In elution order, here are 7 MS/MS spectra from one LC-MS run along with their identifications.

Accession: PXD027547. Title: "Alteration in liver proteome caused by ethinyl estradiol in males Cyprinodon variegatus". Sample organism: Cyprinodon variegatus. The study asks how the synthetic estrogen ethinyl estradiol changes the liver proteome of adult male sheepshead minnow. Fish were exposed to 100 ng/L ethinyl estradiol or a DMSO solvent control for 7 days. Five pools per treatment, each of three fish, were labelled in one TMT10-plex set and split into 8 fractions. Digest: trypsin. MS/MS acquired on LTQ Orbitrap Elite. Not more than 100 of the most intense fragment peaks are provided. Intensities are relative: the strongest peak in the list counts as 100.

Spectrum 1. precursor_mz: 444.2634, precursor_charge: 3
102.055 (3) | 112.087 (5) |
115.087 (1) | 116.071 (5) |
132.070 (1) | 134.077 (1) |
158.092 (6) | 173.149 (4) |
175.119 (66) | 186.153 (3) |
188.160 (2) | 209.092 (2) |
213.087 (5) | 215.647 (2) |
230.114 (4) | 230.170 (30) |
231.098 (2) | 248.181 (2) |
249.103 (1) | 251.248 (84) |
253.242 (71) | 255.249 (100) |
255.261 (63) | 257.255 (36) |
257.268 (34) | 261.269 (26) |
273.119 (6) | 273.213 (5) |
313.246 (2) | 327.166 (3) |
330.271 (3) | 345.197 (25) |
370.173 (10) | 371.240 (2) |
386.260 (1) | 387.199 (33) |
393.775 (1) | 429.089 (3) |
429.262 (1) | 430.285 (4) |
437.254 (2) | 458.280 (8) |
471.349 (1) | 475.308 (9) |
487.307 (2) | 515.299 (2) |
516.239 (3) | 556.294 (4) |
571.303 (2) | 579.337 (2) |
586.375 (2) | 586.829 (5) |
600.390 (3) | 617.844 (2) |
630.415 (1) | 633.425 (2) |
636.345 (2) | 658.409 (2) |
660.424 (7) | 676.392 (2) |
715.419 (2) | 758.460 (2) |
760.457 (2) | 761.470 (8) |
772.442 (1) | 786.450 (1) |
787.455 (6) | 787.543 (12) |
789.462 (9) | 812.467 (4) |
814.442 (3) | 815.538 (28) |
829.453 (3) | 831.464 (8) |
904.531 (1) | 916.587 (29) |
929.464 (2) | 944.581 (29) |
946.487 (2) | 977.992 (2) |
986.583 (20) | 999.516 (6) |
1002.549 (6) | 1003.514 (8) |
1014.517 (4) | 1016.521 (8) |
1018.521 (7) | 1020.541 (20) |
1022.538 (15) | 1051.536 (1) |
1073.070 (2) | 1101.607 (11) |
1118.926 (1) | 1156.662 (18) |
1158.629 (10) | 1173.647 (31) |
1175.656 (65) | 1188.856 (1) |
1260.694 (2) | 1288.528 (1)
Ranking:
- [+229.1629]-DLK[+229.1629]EPDR	high, 90%
Identified fragments: y1 = 175.119; y3 = 387.199; intact tag = 230.170; b4 = 944.581; a4 = 916.587; b3 = 815.538; b1 = 345.197; y6 = 986.583; b6 = 1156.662; a3 = 787.543; y3-NH3 = 370.173; b2 = 458.280; y1-NH3 = 158.092; y2-NH3 = 273.119; immonium R-NH3 = 112.087; a2 = 430.285; y4 = 516.239; immonium E = 102.055; internal-LK[+229.1629]E = 600.390; y5++ = 437.254

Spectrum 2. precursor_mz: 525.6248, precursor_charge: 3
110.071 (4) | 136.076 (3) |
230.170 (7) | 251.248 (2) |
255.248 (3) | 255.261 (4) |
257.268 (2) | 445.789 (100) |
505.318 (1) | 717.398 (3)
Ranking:
- [+42.0106]-ASYHK[+229.1629]PDEK[+229.1629]	high, 90%
Identified fragments: intact tag = 230.170; immonium H = 110.071; immonium Y = 136.076; y4 = 717.398; y2 = 505.318

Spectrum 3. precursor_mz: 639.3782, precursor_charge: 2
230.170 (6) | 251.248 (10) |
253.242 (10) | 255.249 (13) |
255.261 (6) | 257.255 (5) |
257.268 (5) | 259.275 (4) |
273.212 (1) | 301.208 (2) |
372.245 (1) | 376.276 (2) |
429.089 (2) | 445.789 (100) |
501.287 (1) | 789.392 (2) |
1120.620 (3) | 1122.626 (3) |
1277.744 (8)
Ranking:
- [+229.1629]-AAEGSGSIK[+229.1629]	high, 90%
Identified fragments: precursor = 1277.744; intact tag = 230.170; b1 = 301.208; y1 = 376.276; b7 = 789.392; a1 = 273.212; b3 = 501.287; b2 = 372.245

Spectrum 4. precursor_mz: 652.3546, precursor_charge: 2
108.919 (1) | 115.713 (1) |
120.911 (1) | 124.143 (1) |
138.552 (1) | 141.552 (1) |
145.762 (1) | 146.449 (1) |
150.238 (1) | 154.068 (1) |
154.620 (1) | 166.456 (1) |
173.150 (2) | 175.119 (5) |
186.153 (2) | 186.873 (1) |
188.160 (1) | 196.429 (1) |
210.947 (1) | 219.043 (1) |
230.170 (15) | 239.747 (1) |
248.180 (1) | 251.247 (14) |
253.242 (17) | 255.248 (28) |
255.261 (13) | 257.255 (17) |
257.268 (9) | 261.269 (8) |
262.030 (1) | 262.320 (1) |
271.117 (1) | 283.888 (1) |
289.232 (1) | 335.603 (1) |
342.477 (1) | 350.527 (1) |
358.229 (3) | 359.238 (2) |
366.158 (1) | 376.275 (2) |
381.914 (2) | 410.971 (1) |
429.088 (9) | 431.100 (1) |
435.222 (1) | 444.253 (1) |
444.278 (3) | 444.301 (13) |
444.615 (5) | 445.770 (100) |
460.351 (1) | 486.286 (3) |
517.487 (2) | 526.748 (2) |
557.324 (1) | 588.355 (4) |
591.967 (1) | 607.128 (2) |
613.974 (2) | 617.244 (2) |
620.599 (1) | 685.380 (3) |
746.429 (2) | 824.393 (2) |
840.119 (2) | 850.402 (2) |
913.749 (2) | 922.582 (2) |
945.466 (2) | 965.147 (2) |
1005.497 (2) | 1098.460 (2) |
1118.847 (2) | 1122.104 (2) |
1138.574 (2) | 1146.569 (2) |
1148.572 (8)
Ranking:
- [+229.1629]-QQAQMEAIR	high, 90%
Identified fragments: intact tag = 230.170; y1 = 175.119; b4 = 685.380; b1 = 358.229; b2 = 486.286; b6 = 945.466; y3 = 359.238; b3 = 557.324

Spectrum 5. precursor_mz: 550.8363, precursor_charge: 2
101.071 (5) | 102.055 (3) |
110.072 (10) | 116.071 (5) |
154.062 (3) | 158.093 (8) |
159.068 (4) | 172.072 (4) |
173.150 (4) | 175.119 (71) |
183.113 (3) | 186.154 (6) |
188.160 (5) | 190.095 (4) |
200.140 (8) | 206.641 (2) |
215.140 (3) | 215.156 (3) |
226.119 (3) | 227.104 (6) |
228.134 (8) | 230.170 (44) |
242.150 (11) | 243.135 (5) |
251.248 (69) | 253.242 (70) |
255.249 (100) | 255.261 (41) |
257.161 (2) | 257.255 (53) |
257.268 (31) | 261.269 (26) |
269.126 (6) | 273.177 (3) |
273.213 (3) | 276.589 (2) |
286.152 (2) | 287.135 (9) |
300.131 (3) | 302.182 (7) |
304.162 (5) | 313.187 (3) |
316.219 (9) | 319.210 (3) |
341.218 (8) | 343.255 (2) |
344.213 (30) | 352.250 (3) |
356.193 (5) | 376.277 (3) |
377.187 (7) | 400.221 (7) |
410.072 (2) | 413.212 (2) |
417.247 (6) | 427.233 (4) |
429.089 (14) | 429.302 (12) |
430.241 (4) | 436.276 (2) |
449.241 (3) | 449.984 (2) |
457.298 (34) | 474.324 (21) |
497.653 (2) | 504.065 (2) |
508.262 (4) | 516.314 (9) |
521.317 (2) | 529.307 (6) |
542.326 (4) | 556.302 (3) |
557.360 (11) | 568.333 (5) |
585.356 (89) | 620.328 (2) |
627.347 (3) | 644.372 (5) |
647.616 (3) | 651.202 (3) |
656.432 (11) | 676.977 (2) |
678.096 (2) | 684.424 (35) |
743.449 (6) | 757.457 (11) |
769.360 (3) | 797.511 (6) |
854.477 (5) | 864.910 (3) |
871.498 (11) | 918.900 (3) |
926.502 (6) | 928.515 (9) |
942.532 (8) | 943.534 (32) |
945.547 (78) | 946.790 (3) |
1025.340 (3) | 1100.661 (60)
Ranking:
- [+229.1629]-NLQVIER	very high, 99%
Identified fragments: b3 = 585.356; y1 = 175.119; precursor = 1100.661; intact tag = 230.170; b4 = 684.424; b2 = 457.298; b1 = 344.213; a2 = 429.302; a4 = 656.432; a3 = 557.360; y6 = 757.457; y2-NH3 = 287.135; a1 = 316.219; y4 = 516.314; y1-NH3 = 158.093; internal-LQV = 341.218; y3-NH3 = 400.221; y3 = 417.247; b5 = 797.511; y5 = 644.372; immonium Q = 101.071; b3-NH3 = 568.333; y2 = 304.162; precursor-NH3++ = 542.326; y5-NH3 = 627.347; immonium E = 102.055; y2-H2O = 286.152

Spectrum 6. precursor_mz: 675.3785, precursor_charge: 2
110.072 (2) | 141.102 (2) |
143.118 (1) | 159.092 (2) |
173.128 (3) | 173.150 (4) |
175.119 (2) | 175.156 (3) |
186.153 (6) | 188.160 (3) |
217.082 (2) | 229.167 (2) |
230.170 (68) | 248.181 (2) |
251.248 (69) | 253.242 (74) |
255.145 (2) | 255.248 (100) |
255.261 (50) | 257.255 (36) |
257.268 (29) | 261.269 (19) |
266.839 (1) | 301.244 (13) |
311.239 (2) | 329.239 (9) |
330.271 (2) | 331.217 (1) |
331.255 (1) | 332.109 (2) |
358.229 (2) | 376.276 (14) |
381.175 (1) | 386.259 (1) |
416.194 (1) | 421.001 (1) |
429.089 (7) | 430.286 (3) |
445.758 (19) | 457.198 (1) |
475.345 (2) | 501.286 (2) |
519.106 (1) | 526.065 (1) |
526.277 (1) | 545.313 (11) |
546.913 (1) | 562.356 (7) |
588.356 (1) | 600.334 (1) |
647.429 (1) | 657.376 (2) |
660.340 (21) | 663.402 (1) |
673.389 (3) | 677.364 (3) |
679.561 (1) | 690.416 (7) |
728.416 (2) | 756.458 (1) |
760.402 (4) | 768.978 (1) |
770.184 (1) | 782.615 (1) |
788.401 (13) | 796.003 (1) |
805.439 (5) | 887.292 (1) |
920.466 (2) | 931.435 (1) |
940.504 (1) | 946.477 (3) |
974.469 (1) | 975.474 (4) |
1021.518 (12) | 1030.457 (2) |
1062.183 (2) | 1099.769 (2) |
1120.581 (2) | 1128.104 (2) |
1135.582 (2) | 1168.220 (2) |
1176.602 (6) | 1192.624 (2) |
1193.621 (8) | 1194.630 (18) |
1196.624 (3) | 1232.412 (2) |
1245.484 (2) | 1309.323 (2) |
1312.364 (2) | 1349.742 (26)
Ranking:
- [+229.1629]-VTDDQWK[+229.1629]	very high, 99%
Identified fragments: intact tag = 230.170; precursor = 1349.742; b4 = 660.340; y1 = 376.276; a1 = 301.244; b5 = 788.401; y6 = 1021.518; b3 = 545.313; b1 = 329.239; y3 = 690.416; y2 = 562.356; y4 = 805.439; a5 = 760.402; b2 = 430.286; a6 = 946.477; y3-NH3 = 673.389; immonium W = 159.092; y5 = 920.466; b6 = 974.469

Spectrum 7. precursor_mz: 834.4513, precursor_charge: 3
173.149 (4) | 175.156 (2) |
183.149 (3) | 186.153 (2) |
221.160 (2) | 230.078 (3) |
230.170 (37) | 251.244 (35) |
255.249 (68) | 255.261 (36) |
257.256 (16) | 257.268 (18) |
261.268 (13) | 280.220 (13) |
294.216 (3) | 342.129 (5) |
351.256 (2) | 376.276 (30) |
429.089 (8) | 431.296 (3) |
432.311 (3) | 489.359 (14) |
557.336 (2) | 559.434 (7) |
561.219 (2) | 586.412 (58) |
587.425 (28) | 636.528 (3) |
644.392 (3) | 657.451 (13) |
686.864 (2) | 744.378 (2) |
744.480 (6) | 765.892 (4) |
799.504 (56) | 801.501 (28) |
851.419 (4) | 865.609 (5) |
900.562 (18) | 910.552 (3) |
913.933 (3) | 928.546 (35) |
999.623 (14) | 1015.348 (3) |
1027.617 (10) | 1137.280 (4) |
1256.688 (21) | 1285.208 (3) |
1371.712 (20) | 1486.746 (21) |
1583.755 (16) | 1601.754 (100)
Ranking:
- [+229.1629]-K[+229.1629]PDEVNDDDDVGSAPLK[+229.1629]	very high, 99%
Identified fragments: b10 = 1601.754; y3 = 586.412; b3 = 799.504; intact tag = 230.170; b4 = 928.546; y1 = 376.276; y6 = 801.501; b1 = 587.425; b9 = 1486.746; b7 = 1256.688; b8 = 1371.712; y7 = 900.562; b10-H2O = 1583.755; y2 = 489.359; a5 = 999.623; y4 = 657.451; b5 = 1027.617; a1 = 559.434; y5 = 744.480; internal-PDE = 342.129; b13-H2O++ = 913.933; b1++ = 294.216; internal-ND = 230.078